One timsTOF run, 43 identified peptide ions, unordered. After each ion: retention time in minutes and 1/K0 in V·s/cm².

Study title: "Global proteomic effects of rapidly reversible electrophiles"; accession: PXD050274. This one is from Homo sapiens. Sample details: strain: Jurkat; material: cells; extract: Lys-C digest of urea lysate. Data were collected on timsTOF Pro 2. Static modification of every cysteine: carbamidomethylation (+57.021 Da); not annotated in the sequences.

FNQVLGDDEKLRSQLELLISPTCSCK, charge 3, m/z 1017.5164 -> 1/K0 1.094, RT 42.1 min
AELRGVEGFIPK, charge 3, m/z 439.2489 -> 1/K0 0.730, RT 32.3 min
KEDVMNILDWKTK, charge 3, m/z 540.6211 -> 1/K0 0.808, RT 34.9 min
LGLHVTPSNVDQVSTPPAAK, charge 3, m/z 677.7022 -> 1/K0 0.861, RT 29.0 min
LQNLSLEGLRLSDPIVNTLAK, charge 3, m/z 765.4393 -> 1/K0 0.911, RT 43.5 min
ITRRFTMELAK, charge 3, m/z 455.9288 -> 1/K0 0.770, RT 24.1 min
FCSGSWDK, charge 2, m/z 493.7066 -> 1/K0 0.792, RT 23.1 min
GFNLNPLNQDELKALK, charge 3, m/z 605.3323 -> 1/K0 0.841, RT 38.1 min
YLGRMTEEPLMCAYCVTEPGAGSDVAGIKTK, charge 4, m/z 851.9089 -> 1/K0 1.039, RT 36.0 min
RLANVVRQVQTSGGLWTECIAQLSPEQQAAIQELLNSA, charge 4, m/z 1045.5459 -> 1/K0 0.995, RT 51.0 min
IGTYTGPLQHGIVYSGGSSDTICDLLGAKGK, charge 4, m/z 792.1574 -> 1/K0 1.003, RT 38.6 min
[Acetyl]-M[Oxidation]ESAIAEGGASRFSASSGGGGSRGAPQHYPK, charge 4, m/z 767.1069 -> 1/K0 0.983, RT 24.9 min
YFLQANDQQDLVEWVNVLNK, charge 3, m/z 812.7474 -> 1/K0 0.979, RT 49.6 min
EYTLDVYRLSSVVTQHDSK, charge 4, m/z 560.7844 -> 1/K0 0.811, RT 36.7 min
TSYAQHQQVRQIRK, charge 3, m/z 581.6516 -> 1/K0 0.783, RT 13.6 min
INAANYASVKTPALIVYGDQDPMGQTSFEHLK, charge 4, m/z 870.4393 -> 1/K0 0.961, RT 38.5 min
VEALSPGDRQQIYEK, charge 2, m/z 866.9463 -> 1/K0 1.050, RT 23.5 min
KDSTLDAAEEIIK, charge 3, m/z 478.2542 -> 1/K0 0.757, RT 31.4 min
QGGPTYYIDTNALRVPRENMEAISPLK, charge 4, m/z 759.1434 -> 1/K0 0.950, RT 38.2 min
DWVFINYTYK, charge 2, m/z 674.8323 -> 1/K0 0.919, RT 44.3 min
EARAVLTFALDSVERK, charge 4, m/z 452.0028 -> 1/K0 0.758, RT 36.3 min
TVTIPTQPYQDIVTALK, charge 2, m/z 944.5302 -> 1/K0 1.103, RT 43.6 min
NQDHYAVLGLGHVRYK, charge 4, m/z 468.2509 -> 1/K0 0.739, RT 26.3 min
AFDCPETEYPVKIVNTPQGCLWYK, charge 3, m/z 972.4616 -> 1/K0 1.008, RT 38.9 min
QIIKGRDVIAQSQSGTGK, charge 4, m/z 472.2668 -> 1/K0 0.758, RT 19.5 min
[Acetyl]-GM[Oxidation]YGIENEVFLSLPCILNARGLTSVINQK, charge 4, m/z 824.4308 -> 1/K0 0.980, RT 48.3 min
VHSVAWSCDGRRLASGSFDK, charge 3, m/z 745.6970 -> 1/K0 0.946, RT 25.3 min
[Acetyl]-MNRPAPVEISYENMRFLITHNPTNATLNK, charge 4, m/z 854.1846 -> 1/K0 1.000, RT 42.4 min
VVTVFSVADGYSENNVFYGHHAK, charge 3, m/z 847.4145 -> 1/K0 0.996, RT 36.5 min
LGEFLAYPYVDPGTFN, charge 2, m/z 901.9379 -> 1/K0 1.075, RT 49.1 min
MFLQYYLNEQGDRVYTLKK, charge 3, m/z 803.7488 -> 1/K0 0.967, RT 36.8 min
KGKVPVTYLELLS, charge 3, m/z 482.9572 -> 1/K0 0.720, RT 38.1 min
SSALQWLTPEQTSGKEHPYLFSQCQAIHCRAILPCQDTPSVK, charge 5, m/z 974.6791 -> 1/K0 1.050, RT 36.7 min
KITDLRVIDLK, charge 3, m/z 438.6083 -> 1/K0 0.750, RT 30.4 min
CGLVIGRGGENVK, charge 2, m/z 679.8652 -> 1/K0 0.988, RT 22.5 min
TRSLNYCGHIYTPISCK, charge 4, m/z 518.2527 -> 1/K0 0.818, RT 26.6 min
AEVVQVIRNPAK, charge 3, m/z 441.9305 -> 1/K0 0.767, RT 23.9 min
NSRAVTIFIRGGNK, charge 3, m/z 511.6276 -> 1/K0 0.778, RT 23.9 min
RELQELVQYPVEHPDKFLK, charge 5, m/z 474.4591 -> 1/K0 0.788, RT 33.0 min
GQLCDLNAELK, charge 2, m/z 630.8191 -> 1/K0 0.902, RT 29.5 min
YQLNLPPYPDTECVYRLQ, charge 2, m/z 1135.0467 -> 1/K0 1.209, RT 41.1 min
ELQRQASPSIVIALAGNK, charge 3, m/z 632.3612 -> 1/K0 0.916, RT 34.1 min
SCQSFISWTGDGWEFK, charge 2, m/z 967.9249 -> 1/K0 1.105, RT 44.6 min